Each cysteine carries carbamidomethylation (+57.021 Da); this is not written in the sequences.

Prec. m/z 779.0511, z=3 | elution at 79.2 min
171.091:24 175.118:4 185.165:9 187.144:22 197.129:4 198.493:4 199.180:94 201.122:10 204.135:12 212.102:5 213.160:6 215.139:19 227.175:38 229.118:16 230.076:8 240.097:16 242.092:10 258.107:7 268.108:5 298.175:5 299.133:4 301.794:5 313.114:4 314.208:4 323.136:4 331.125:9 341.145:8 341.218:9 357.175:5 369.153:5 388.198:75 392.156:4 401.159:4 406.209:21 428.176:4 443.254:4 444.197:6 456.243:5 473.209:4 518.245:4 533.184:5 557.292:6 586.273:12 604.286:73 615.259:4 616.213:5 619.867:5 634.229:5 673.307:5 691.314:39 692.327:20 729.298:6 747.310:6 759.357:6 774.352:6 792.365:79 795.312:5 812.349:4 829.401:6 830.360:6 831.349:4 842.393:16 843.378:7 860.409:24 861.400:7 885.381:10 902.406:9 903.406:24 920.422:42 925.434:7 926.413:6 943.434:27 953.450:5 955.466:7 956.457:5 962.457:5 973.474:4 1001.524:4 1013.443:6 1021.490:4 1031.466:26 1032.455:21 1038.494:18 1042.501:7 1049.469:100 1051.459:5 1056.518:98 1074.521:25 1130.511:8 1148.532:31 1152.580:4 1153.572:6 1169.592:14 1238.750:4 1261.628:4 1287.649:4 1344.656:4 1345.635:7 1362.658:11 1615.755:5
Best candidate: unknown

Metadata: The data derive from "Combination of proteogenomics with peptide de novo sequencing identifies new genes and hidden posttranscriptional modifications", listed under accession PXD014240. Organism of origin: Sordaria macrospora. Recorded for this sample: strain: R19027 (wild type); genotype: wild type; genome: PRJNA391581; material: mycelium; time: 7 days; medium: BMM liquid medium; method: trypsin digestion, pH 8. Proteins were cut into peptides with trypsin.